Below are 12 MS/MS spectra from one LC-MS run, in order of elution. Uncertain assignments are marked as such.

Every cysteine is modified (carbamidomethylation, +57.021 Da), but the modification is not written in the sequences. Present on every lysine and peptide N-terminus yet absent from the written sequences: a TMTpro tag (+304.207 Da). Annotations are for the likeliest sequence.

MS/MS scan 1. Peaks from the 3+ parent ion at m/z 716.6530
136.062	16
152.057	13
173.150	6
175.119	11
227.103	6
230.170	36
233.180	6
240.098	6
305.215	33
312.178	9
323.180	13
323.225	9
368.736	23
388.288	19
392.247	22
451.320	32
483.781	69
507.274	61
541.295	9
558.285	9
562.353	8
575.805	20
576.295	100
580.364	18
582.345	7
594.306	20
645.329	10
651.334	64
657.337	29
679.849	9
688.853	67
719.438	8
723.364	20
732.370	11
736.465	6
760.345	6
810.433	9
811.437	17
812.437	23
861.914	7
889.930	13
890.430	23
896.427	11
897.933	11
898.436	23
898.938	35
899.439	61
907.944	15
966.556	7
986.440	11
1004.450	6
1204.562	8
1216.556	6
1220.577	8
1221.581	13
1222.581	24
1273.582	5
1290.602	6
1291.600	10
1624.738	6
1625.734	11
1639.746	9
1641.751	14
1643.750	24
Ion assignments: tag ion (305.215); y3(2+) (368.736); b1 (392.247); y1 (451.320); y5(2+) (483.781); b2 (507.274); y6(2+) (541.295); y2-18 (562.353); y7-98(2+) (575.805); b3-98 (576.295); y2 (580.364); y9-98(2+) (688.853); y3-17 (719.438); y3 (736.465); y5 (966.556)
Match: SDS[+79.9663]PES[+79.9663]DTEREK (confidence 99%)
Molecular formula: C69[13C]14H138N18[15N]4O39P2 | Calculated mass: 2146.9318 Da | Bonds covered: 7 of 11 | Taxon: Mus musculus | Measured neutral mass: 2146.937 Da | Residues the ladder does not order: S3-S6, T8-E9

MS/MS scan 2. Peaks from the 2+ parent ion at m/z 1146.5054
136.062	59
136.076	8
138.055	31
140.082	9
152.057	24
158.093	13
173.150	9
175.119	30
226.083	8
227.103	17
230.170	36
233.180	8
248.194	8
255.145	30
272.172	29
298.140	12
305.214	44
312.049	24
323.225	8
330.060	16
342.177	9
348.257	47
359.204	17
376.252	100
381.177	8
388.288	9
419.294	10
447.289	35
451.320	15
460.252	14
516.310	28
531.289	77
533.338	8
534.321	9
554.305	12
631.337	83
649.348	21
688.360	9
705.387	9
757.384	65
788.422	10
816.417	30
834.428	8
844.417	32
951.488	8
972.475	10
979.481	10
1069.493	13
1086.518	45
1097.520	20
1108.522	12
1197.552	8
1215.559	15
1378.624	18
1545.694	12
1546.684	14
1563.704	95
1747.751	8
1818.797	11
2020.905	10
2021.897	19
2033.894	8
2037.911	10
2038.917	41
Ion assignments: Y immonium (136.076); y1-17 (158.093); y1 (175.119); internal PE (227.103); y2-17 (255.145); y2 (272.172); internal PEA (298.140); tag ion (305.214); y3-17 (342.177); a1 (348.257); y3 (359.204); b1 (376.252); a2 (419.294); b2 (447.289); y4 (460.252); b3-98 (516.310); y5 (531.289); b4-98 (631.337); b5-98 (688.360); y7 (757.384); b6-98 (816.417); y8 (844.417); y9 (972.475); b7-98 (979.481); y10-17 (1069.493); y10 (1086.518); prec-98(2+) (1097.520); b8-98 (1108.522); y11-18 (1197.552); y11 (1215.559); y12 (1378.624); y14-18 (1545.694); y14-17 (1546.684); y14 (1563.704); y16-98 (1747.751); y17-98 (1818.797)
Match: AAS[+79.9663]DGQYENQSPEATSPR (confidence 99%)
Molecular formula: C85[13C]7H144N25[15N]2O39P | Calculated mass: 2291.0028 Da | Bonds covered: 14 of 17 | Taxon: Mus musculus | Measured neutral mass: 2290.996 Da | Residues the ladder does not order: S3-D4, G5-Q6, P12-E13

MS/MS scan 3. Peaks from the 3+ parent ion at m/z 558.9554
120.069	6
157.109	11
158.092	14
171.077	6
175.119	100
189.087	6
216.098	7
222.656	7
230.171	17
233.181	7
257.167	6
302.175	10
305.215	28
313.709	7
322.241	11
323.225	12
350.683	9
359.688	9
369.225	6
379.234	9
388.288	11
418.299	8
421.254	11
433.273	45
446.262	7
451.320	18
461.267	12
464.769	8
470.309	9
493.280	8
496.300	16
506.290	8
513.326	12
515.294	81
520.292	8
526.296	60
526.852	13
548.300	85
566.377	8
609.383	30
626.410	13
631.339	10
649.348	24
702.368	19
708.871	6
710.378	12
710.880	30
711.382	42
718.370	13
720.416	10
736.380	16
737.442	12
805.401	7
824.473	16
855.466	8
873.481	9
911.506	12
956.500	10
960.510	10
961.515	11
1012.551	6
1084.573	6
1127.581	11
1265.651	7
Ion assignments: y1-18 (157.109); y1-17 (158.092); internal TS-18 (171.077); y1 (175.119); internal TS (189.087); internal SQ (216.098); y3(2+) (222.656); y4-98(2+) (257.167); tag ion (305.215); y5-98(2+) (313.709); y7-98(2+) (421.254); b1 (433.273); y8-98(2+) (464.769); y4-98 (513.326); y9-98(2+) (515.294); prec-98(3+) (526.296); b2 (548.300); y5-98 (626.410); b3-18 (631.339); b3 (649.348); b4-18 (718.370); b4 (736.380); b5-18 (805.401)
Match: QDTSSQLS[+79.9663]LRR (confidence 99%)
Molecular formula: C59[13C]7H117N20[15N]2O26P | Calculated mass: 1673.8423 Da | Bonds covered: 6 of 10 | Taxon: Mus musculus | Measured neutral mass: 1673.844 Da | Residues the ladder does not order: S5-S8, L9-R10

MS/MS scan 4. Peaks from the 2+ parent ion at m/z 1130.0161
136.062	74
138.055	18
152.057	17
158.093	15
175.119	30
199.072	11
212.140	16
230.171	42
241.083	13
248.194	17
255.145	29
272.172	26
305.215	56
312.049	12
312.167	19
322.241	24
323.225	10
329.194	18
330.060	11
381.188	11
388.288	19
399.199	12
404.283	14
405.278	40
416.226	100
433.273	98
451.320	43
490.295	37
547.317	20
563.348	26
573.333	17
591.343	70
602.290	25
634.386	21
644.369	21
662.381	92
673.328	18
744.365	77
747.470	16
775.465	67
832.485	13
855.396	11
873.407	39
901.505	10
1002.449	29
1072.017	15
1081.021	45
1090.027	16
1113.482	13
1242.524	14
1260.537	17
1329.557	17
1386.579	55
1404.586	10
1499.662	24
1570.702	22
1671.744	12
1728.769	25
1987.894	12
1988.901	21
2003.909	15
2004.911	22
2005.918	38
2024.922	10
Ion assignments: y1-17 (158.093); y1 (175.119); y2-17 (255.145); y2 (272.172); tag ion (305.215); y3-17 (312.167); y3 (329.194); y4-17 (399.199); a1 (405.278); y4 (416.226); b1 (433.273); b2 (490.295); a3 (563.348); b3-18 (573.333); b3 (591.343); y6 (602.290); a4 (634.386); b4-18 (644.369); b4 (662.381); y7 (673.328); y8 (744.365); a5 (747.470); b5 (775.465); b6 (832.485); y9-18 (855.396); y9 (873.407); b7-98 (901.505); y10 (1002.449); prec-98(2+) (1081.021); y11-18 (1113.482); y12-18 (1242.524); y12 (1260.537); y13-98 (1329.557); y14-98 (1386.579); y15-98 (1499.662); y16-98 (1570.702); y17-98 (1671.744); y18-98 (1728.769)
Match: QGTAIGS[+79.9663]EEEEAAGESGPR (confidence 99%)
Molecular formula: C82[13C]7H145N24[15N]2O40P | Calculated mass: 2258.0025 Da | Bonds covered: 16 of 18 | Taxon: Mus musculus | Measured neutral mass: 2258.018 Da | Residues the ladder does not order: G14-E15

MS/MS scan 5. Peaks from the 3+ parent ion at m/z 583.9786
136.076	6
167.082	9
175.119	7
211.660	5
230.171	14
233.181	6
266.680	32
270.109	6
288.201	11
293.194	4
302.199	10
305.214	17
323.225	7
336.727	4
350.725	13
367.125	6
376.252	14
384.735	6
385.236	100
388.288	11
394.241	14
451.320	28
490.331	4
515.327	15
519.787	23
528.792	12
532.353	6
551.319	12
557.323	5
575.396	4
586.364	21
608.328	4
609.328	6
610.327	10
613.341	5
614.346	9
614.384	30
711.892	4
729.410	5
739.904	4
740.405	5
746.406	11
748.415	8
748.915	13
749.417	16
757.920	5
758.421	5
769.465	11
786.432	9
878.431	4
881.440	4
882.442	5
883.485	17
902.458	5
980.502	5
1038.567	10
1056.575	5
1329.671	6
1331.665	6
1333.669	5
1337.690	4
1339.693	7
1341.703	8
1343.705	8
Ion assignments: Y immonium (136.076); b2(2+) (266.680); internal PGD (270.109); b3-18(2+) (293.194); b3(2+) (302.199); tag ion (305.214); b4(2+) (350.725); b1 (376.252); b5-98(2+) (385.236); y1 (451.320); b2-17 (515.327); b8-98(2+) (519.787); b2 (532.353); prec-98(3+) (551.319); a3 (575.396); b3-17 (586.364); y2 (614.384); y3 (729.410); b5-98 (769.465); y4 (786.432); y5 (883.485); b8-98 (1038.567)
Match: ARAPS[+79.9663]PGDYK (confidence 99%)
Molecular formula: C62[13C]14H123N16[15N]4O24P | Calculated mass: 1748.9108 Da | Bonds covered: 9 of 9 | Taxon: Mus musculus | Measured neutral mass: 1748.914 Da | Residues the ladder does not order: none

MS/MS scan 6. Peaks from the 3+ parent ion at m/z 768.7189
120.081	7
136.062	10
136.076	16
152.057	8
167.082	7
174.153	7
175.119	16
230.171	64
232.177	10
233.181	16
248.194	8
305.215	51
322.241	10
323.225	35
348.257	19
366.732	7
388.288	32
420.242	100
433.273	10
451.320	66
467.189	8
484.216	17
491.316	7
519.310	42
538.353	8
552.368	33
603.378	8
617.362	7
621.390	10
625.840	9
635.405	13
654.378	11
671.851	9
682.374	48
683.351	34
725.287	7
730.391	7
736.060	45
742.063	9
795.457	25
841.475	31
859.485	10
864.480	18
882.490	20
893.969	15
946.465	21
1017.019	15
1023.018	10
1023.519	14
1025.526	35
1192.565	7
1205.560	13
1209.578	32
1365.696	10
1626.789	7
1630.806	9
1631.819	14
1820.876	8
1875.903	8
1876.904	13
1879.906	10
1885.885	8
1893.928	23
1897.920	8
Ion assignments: Y immonium (136.076); tag ion (305.215); b1 (420.242); y1 (451.320); internal PRDD (484.216); a2 (491.316); b2 (519.310); y2 (552.368); y3-98 (621.390); b8(2+) (625.840); a3 (654.378); b3 (682.374); b9(2+) (683.351); prec-98(3+) (736.060); b4 (795.457); y5-98 (841.475); b5-18 (864.480); b5 (882.490); y13-98(2+) (893.969); b9 (1365.696)
Match: DVYLSPRDDGYS[+79.9663]TK (confidence 98%)
Molecular formula: C86[13C]14H157N20[15N]4O35P | Calculated mass: 2303.1332 Da | Bonds covered: 9 of 13 | Measured neutral mass: 2303.135 Da | Residues the ladder does not order: P6-D8, G10-S12

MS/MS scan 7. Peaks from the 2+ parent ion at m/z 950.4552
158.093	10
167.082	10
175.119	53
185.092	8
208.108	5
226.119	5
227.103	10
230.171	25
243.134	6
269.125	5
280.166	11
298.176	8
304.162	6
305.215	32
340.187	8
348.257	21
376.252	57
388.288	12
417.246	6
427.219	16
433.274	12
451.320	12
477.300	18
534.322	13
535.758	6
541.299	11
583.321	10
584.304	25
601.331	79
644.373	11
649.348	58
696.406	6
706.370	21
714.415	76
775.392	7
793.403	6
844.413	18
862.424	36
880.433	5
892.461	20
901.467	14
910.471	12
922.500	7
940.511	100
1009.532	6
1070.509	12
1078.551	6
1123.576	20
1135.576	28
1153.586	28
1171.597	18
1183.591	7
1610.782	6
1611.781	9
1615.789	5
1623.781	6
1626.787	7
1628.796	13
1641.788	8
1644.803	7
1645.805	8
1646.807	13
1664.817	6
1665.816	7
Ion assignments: y1-17 (158.093); internal PS-18 (167.082); y1 (175.119); internal PS (185.092); internal PE (227.103); internal EL (243.134); internal LPS-18 (280.166); internal LPS (298.176); y2 (304.162); tag ion (305.215); internal PEL (340.187); a1 (348.257); b1 (376.252); y3 (417.246); internal ELPS (427.219); b2 (477.300); b3 (534.322); y5-18 (583.321); y5-17 (584.304); y5 (601.331); b4 (649.348); y6-18 (696.406); b5 (706.370); y6 (714.415); b6-18 (775.392); b6 (793.403); b7-98 (862.424); prec-98(2+) (901.467); y8-18 (922.500); y8 (940.511); y9-98 (1009.532); y11-98 (1153.586)
Match: ATGDGSS[+79.9663]PELPSLER (confidence 99%)
Molecular formula: C70[13C]7H128N19[15N]2O32P | Calculated mass: 1898.8947 Da | Bonds covered: 12 of 14 | Measured neutral mass: 1898.896 Da | Residues the ladder does not order: P8-E9, P11-S12

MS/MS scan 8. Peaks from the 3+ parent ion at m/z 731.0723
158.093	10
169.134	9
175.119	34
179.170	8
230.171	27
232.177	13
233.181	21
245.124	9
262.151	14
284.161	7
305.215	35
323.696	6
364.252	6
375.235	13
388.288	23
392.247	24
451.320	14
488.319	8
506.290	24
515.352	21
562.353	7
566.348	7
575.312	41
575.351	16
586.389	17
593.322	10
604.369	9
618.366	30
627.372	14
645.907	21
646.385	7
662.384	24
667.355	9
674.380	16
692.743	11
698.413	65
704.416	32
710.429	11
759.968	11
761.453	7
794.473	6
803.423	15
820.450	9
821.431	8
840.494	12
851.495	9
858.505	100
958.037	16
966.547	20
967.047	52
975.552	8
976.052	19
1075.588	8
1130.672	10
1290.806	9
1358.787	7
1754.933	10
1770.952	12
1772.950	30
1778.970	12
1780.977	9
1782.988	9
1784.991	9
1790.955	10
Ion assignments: y1-17 (158.093); y1 (175.119); y2-17 (245.124); y2 (262.151); internal PVS (284.161); tag ion (305.215); a1 (364.252); y3 (375.235); b1 (392.247); y4 (488.319); b2 (506.290); internal EK (562.353); b3-98 (575.312); y5 (575.351); b6-98(2+) (618.366); y9(2+) (645.907); y6 (662.384); b6(2+) (667.355); b4-98 (674.380); prec-98(3+) (698.413); y10(2+) (710.429); y11(2+) (759.968); y7 (761.453); y12-98(2+) (794.473); b5-98 (803.423); y8-18 (840.494); y13-98(2+) (851.495); y8 (858.505); y9 (1290.806)
Match: SNS[+79.9663]VEKPVSSLLSR (confidence 99%)
Molecular formula: C79[13C]14H162N21[15N]4O32P | Calculated mass: 2190.1906 Da | Bonds covered: 13 of 13 | Taxon: Mus musculus | Measured neutral mass: 2190.195 Da | Residues the ladder does not order: none

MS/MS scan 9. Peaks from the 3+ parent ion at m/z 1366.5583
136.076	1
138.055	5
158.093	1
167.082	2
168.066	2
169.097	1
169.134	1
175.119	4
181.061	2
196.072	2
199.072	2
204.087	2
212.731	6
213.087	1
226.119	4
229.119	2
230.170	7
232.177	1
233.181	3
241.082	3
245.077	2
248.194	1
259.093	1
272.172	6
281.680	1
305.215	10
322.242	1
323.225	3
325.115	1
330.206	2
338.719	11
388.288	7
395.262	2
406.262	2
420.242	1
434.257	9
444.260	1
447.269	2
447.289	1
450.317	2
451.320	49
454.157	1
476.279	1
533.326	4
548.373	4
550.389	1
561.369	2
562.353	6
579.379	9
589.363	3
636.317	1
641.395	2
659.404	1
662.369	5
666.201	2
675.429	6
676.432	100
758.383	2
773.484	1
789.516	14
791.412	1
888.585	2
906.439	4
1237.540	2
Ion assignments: internal PQ (226.119); internal VE (229.119); internal EE-18 (241.082); internal ED (245.077); internal EE (259.093); y2-17(2+) (281.680); tag ion (305.215); y3-17(2+) (330.206); y3(2+) (338.719); y4(2+) (395.262); a1 (406.262); b1 (434.257); y1 (451.320); b2 (533.326); y2-18 (561.369); y2-17 (562.353); y2 (579.379); y3-17 (659.404); b3 (662.369); y3 (676.432); y4 (789.516); b4 (791.412); y5 (888.585); b5 (906.439); b8 (1237.540)
Match: EVEEDSEDEEM[+15.9949]SEDEDDS[+79.9663]S[+79.9663]GEEEVVIPQK (confidence 25%); alternatively EVEEDSEDEEM[+15.9949]S[+79.9663]EDEDDS[+79.9663]SGEEEVVIPQK (confidence 25%); alternatively EVEEDSEDEEM[+15.9949]S[+79.9663]EDEDDSS[+79.9663]GEEEVVIPQK (confidence 25%); alternatively something else (confidence 25%)
Measured neutral mass: 4096.653 Da

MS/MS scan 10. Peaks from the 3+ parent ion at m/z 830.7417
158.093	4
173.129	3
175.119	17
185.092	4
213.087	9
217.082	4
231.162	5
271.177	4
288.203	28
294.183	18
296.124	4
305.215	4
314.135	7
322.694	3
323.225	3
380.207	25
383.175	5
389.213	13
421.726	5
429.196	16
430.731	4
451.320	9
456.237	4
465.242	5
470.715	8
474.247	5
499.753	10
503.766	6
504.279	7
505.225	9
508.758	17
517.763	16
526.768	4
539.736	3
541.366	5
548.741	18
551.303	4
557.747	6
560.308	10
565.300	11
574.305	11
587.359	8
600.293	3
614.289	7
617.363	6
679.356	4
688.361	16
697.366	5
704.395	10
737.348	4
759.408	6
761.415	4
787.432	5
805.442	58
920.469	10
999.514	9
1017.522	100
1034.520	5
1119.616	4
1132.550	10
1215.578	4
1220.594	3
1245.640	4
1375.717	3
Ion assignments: y1-17 (158.093); y1 (175.119); internal DP-28 (185.092); internal DP (213.087); internal DT (217.082); b1(2+) (231.162); y2-17 (271.177); y2 (288.203); b3-98(2+) (294.183); internal PDT-18 (296.124); tag ion (305.215); internal PDT (314.135); b4-98(2+) (322.694); b5-98(2+) (380.207); b5(2+) (429.196); b6-98(2+) (430.731); b6-18(2+) (470.715); b7-98(2+) (474.247); y4 (504.279); b8-98(2+) (517.763); b8-18(2+) (557.747); b9-98(2+) (574.305); b3-98 (587.359); b9-18(2+) (614.289); y5 (617.363); b11-98(2+) (688.361); y6 (704.395); b11(2+) (737.348); b5-98 (759.408); y7-18 (787.432); y7 (805.442); y8 (920.469); y9-18 (999.514); y9 (1017.522); b8-98 (1034.520); y10 (1132.550); y11 (1245.640); b11-98 (1375.717)
Match: RGS[+79.9663]GDTSSLIDPDTSLSELR (confidence 99%)
Molecular formula: C93[13C]7H170N27[15N]2O42P | Calculated mass: 2489.1971 Da | Bonds covered: 12 of 19 | Taxon: Mus musculus | Measured neutral mass: 2489.203 Da | Residues the ladder does not order: G2-D5, T6-L9, S17-E18

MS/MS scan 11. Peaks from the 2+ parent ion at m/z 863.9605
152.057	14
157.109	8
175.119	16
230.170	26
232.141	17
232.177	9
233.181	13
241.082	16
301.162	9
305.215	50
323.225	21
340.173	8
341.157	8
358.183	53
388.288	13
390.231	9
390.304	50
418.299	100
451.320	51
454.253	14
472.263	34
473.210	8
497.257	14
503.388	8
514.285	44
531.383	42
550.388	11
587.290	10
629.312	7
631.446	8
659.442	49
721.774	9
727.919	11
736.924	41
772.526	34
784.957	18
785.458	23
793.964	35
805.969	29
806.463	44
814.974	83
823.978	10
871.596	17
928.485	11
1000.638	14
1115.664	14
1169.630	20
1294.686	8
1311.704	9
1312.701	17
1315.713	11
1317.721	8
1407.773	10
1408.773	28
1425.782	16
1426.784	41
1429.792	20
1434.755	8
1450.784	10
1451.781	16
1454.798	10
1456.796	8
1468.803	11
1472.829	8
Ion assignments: y1-18 (157.109); y1 (175.119); y2 (232.141); y3-98 (301.162); tag ion (305.215); y4-98 (358.183); a1 (390.304); b1 (418.299); a2 (503.388); y5-98 (514.285); b2 (531.383); y6-98 (629.312); a3 (631.446); b3 (659.442); b11-98(2+) (727.919); b4 (772.526); prec-98(2+) (814.974); b5 (871.596); b6 (1000.638); b7 (1115.664)
Match: LLQLVEDRGS[+79.9663]GR (confidence 99%)
Molecular formula: C64[13C]7H125N20[15N]2O25P | Calculated mass: 1725.9099 Da | Bonds covered: 9 of 11 | Taxon: Mus musculus | Measured neutral mass: 1725.906 Da | Residues the ladder does not order: R8-S10

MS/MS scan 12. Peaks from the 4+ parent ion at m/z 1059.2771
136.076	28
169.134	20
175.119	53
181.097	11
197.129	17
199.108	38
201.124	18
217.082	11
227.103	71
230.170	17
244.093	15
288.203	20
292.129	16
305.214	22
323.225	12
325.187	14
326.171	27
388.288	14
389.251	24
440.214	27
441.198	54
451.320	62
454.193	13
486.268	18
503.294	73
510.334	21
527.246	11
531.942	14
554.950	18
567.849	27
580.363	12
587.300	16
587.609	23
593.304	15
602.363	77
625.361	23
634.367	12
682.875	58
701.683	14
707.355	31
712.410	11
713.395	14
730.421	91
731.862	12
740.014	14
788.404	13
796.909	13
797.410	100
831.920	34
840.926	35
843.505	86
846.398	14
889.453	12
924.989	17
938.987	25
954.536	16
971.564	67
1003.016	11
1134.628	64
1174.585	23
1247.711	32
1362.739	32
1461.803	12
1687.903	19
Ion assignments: Y immonium (136.076); internal PV-28 (169.134); y1 (175.119); internal TP-18 (181.097); internal PV (197.129); internal TP (199.108); internal DT (217.082); internal PE (227.103); internal QD (244.093); y2 (288.203); internal YQ (292.129); tag ion (305.214); internal PVQ (325.187); internal PEV (326.171); y3 (389.251); internal PVQD (440.214); internal PEVD (441.198); y4-17 (486.268); y4 (503.294); b4-98(2+) (510.334); b5-98(2+) (567.849); y5 (602.363); b6-98(2+) (625.361); b7-98(2+) (682.875); y6-18 (712.410); y6-17 (713.395); y6 (730.421); b7(2+) (731.862); b15(3+) (740.014); b10-98(2+) (797.410); b11-98(2+) (840.926); y7 (843.505); b10(2+) (846.398); b12-98(2+) (889.453); b13-98(2+) (938.987); y8-17 (954.536); y8 (971.564); b14-98(2+) (1003.016); y9 (1134.628); b17-98(2+) (1174.585); y10 (1247.711); y11 (1362.739); y12 (1461.803); y14 (1687.903)
Match: RKGS[+79.9663]DDDGGDSPVQDIDTPEVDLYQLQVNTLR (confidence 99%)
Molecular formula: C164[13C]14H288N45[15N]4O67P | Calculated mass: 4233.0724 Da | Bonds covered: 16 of 31 | Taxon: Mus musculus | Measured neutral mass: 4233.079 Da | Residues the ladder does not order: R1-D7, G8-D10, S11-D15, I16-T18, P19-E20

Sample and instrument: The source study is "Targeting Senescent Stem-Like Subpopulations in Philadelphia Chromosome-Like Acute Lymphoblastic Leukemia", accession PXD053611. Organism: Mus musculus. Cells were lysed, digested, desalted and labelled with TMT16, then pooled. The pool was separated by high-pH HPLC into 40 fractions concatenated to 20. Phosphopeptides were enriched with TiO2 and analysed on a Q Exactive HF. Protein cleavage by trypsin. Data were collected with HCD fragmentation on Q Exactive HF.